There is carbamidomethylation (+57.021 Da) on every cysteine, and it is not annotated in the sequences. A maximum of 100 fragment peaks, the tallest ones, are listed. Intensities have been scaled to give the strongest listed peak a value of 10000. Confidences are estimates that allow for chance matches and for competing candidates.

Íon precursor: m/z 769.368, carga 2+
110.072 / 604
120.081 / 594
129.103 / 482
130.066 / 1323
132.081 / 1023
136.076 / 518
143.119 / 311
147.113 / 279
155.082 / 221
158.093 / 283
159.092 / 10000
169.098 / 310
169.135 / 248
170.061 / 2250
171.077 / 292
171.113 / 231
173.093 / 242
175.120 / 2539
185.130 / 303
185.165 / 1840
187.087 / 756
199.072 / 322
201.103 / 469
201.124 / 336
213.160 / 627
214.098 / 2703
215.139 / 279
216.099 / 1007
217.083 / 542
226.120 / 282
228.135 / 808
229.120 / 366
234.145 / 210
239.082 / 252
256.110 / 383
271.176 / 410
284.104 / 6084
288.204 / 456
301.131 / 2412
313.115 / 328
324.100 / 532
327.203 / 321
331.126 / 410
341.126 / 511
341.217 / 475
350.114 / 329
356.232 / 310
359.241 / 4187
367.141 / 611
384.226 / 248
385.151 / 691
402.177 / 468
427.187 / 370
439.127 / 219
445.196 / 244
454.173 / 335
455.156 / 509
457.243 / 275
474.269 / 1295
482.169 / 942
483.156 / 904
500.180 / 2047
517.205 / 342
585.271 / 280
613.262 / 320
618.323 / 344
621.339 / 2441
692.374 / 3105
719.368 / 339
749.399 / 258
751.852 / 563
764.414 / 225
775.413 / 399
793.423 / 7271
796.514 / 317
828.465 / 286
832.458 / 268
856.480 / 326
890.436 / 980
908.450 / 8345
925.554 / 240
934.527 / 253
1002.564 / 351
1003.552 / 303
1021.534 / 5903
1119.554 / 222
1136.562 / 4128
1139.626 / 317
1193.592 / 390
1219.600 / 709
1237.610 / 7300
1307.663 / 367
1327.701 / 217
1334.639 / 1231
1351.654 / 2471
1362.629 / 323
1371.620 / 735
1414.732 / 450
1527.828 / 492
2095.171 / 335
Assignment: WNTDLDTAFDALR
How sure: very strong, 99%
Formula: C68H100N18O23
Calculated mass: 1536.7209 Da
Explained intensity: 71%
Backbone bonds with an ion: 12 of 12
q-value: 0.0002
Protein match: ANTAR domain protein (SRIMR7_02745, A0ABY3YSZ8)
Residues whose order the peaks leave open: none
Assignments: y1 = 175.120, y2 = 288.204, y3 = 359.241, y4 = 474.269, y5 = 621.339, y6 = 692.374, y7 = 793.423, y8 = 908.450, y9 = 1021.534, y10 = 1136.562, y11 = 1237.610, y12 = 1351.654, b2 = 301.131, b3 = 402.177, b4 = 517.205, y1-NH3 = 158.093, y2-NH3 = 271.176, y4-NH3 = 457.243, y7-H2O = 775.413, y8-H2O = 890.436, y11-H2O = 1219.600, b2-NH3 = 284.104, b3-NH3 = 385.151, b4-NH3 = 500.180, b5-NH3 = 613.262, int. TA-H2O = 155.082, int. TA = 173.093, int. AL = 185.130, int. TD-H2O = 199.072, int. DL-CO = 201.124, int. NT = 216.099, int. TD = 217.083, int. DL = 229.120, int. NTD-H2O = 313.115, int. NTD = 331.126, int. TDLD = 445.196, immonium F = 120.081, immonium W = 159.092

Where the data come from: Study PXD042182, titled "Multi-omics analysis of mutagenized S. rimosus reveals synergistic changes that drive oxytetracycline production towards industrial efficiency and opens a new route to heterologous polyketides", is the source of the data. The sample was taken from Streptomyces rimosus subsp. rimosus. Proteins were cut into peptides with trypsin. The measurements were made on Q Exactive HF. The peak lists were processed by MaxQuant, which moves fragments of known charge to their 1+ m/z.